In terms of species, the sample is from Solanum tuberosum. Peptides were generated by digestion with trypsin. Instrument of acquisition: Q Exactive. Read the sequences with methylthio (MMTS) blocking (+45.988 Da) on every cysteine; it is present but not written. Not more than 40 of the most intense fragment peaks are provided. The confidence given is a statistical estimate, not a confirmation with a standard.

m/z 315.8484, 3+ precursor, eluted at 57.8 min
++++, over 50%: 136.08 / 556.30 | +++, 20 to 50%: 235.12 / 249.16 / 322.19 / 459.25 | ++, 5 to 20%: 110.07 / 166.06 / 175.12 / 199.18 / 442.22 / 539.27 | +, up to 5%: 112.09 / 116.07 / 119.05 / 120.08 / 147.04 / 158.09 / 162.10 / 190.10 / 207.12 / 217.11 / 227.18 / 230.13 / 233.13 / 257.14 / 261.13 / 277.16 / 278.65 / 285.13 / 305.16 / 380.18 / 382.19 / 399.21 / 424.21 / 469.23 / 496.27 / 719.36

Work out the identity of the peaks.
175.12: y1 +R, 322.19: y2 +F, 459.25: y3 +H, 230.13: y3++, 556.30: y4 +P, 278.65: y4++, 719.36: y5 +Y, 227.18: b2 +LL, 158.09: y1-NH3, 305.16: y2-NH3, 442.22: y3-NH3, 539.27: y4-NH3, 199.18: a2, 207.12: int. PH-CO, 233.13: int. YP-CO, 235.12: int. PH, 249.16: int. LY-CO, 257.14: int. HF-CO, 261.13: int. YP, 277.16: int. LY, 285.13: int. HF, 382.19: int. PHF, 110.07: H immonium, 112.09: R-NH3 immonium, 120.08: F immonium, 136.08: Y immonium

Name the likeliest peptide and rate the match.
1. LLYPHFR, confident, 99%

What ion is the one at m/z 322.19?
m/z 322.19 = y2; the last 2 residues (FR), charge 1+.

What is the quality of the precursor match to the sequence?
m/z calculated: 315.8484. Resulting error: +0.2 ppm.

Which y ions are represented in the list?
y1, y2, y3, y4 and y5.

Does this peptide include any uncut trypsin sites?
No missed sites.